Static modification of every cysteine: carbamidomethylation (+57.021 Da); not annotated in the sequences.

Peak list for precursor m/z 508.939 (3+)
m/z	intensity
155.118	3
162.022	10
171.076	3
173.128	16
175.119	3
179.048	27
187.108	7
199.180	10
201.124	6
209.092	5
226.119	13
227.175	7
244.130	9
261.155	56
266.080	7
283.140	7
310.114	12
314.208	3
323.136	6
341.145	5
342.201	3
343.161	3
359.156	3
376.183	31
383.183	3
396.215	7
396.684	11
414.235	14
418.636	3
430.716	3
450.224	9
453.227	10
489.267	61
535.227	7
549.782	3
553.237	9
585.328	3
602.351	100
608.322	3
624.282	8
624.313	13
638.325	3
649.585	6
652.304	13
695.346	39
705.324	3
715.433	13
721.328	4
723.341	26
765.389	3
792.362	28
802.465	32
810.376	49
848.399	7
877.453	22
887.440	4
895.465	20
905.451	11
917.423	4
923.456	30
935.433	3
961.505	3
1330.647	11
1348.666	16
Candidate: DGHKDVASILLDNK, 0.99
PTMs: none; Molecular formula: C65H109N19O23; Theoretical neutral mass: 1523.7944 Da; Intensity explained: 75%; Order taken from the database: D1-H3, K4-D5, N13-K14
Identified fragments: [(602.351, "y5"), (489.267, "y4"), (261.155, "y2"), (810.376, "b8"), (695.346, "a7"), (802.465, "y7"), (376.183, "y3"), (923.456, "b9"), (792.362, "b8-18"), (723.341, "b7"), (895.465, "a9"), (173.128, "int(SI-28)"), (414.235, "int(KDVA)"), (715.433, "y6"), (624.313, "b12-17(2+)"), (652.304, "b6"), (310.114, "b3"), (396.684, "b8-18(2+)"), (905.451, "b9-18"), (199.180, "int(IL-28)"), (453.227, "b9-18(2+)"), (244.130, "y2-17"), (553.237, "b5"), (535.227, "b5-18"), (227.175, "int(IL)"), (201.124, "int(SI)"), (585.328, "y5-17"), (359.156, "y3-17"), (342.201, "int(LLD)"), (314.208, "int(SIL)"), (343.161, "int(LDN)")]

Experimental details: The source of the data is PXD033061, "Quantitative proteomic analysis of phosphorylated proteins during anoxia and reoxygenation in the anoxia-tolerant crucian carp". The sample is from Carassius carassius. Conditions of this sample: material: brain; extract: phosphopeptides (TiO2 enrichment). Digestion protease: trypsin. Instrument = Q Exactive.